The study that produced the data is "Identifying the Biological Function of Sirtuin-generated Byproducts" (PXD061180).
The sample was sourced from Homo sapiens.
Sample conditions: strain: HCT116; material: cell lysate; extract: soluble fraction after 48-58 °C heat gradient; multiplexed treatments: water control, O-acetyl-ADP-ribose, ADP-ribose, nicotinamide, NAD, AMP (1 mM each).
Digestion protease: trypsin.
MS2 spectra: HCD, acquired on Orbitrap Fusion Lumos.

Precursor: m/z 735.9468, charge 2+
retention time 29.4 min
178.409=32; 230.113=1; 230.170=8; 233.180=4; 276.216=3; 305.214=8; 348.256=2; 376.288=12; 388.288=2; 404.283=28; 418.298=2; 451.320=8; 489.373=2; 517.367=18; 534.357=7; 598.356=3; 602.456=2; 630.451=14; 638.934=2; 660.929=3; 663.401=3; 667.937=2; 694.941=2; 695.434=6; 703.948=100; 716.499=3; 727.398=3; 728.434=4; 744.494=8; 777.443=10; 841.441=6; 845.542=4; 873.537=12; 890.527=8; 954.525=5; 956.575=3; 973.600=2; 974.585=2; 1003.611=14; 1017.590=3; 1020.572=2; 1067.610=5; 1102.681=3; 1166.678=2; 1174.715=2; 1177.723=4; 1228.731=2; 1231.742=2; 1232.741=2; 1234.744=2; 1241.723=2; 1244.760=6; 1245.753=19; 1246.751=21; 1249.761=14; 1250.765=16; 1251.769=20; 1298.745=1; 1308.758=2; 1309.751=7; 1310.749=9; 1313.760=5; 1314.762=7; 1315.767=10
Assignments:
451.32: y1 +K[TMTpro]
598.36: y2 +M[Oxidation]
727.40: y3 +E
841.44: y4 +N
954.53: y5 +L
1067.61: y6 +L
404.28: b1 +[TMTpro]-V
517.37: b2 +L
630.45: b3 +L
744.49: b4 +N
873.54: b5 +E
1020.57: b6 +M[Oxidation]
534.36: y2-CH4SO
663.40: y3-CH4SO
777.44: y4-CH4SO
890.53: y5-CH4SO
1003.61: y6-CH4SO
956.58: b6-CH4SO
376.29: a1
489.37: a2
602.46: a3
716.50: a4
845.54: a5
703.95: p-CH4SO++
305.21: cleaved tag
Candidate: [TMTpro]-VLLNEM[Oxidation]K[TMTpro]
How sure: near certain
Modified residues: a TMTpro tag on the N-terminus, oxidation on M6 and a TMTpro tag on K7
Elemental formula: C53[13C]14H117N11[15N]4O18S
Theoretical neutral mass: 1469.8773 Da
Precursor error: +1.2 ppm
Intensity explained: 54%
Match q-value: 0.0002
Order taken from the database: none